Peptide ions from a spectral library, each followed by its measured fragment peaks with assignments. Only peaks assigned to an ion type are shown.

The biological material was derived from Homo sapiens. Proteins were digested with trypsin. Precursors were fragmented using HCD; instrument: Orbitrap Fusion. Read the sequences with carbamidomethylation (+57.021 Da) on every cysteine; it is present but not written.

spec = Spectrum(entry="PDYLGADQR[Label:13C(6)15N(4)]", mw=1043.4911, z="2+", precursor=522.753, moz=[136.08, 185.09, 185.13, 213.09, 313.19, 376.15, 556.27, 669.35, 832.42, 947.45], abundance=[16, 33, 15, 85, 97, 55, 100, 62, 78, 73], annotation=["immonium Y", "a2", "y1", "b2", "y2", "b3", "y5", "y6", "y7", "y8"])
Estimated confidence: 0.99

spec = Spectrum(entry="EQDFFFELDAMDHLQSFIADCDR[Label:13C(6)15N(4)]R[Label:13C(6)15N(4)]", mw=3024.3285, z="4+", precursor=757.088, moz=[120.08, 176.12, 185.13, 235.11, 240.10, 249.12, 258.11, 263.10, 267.15, 277.12, 295.14, 313.65, 351.23, 355.12, 410.17, 424.19, 502.19, 513.25, 580.28, 608.28, 618.96, 619.29, 626.29, 644.30, 649.26, 657.30, 694.99, 700.85, 738.00, 760.37, 769.37, 787.03, 826.89, 892.41, 918.92, 927.93, 976.44, 985.44, 1032.97, 1041.98, 1097.51, 1106.51, 1180.05], abundance=[100, 25, 13, 33, 53, 21, 11, 16, 48, 34, 23, 9, 24, 87, 16, 14, 21, 7, 6, 7, 12, 15, 21, 11, 6, 15, 34, 15, 13, 7, 86, 19, 33, 34, 7, 66, 10, 74, 8, 75, 20, 42, 31], annotation=["immonium F", "y2++", "y1", "internal SF", "b2-H2O", "internal FE-CO", "b2", "internal DF", "internal FF-CO", "internal FE", "internal FF", "y4++", "y2", "b3-H2O", "internal DFF", "internal FFE", "b4-H2O", "y12+++", "y9++", "y4-H2O", "y15+++", "y15+++ M+1", "y4", "y10++", "b5-H2O", "y16+++", "y17+++", "y11++", "y18+++", "y12-H2O++", "y12++", "y19+++", "y13++", "y14++", "y15-H2O++", "y15++", "y16-H2O++", "y16++", "y17-H2O++", "y17++", "y18-H2O++", "y18++", "y19++"])
Estimated confidence: 0.99

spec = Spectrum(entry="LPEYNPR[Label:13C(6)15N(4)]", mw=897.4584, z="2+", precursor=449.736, moz=[136.08, 183.15, 185.13, 211.14, 282.18, 393.20, 396.22, 559.29, 670.32, 688.33, 785.38], abundance=[10, 8, 9, 6, 12, 51, 6, 78, 8, 100, 51], annotation=["immonium Y", "a2", "y1", "b2", "y2", "y6++", "y3", "y4", "y5-H2O", "y5", "y6"])
Estimated confidence: 0.99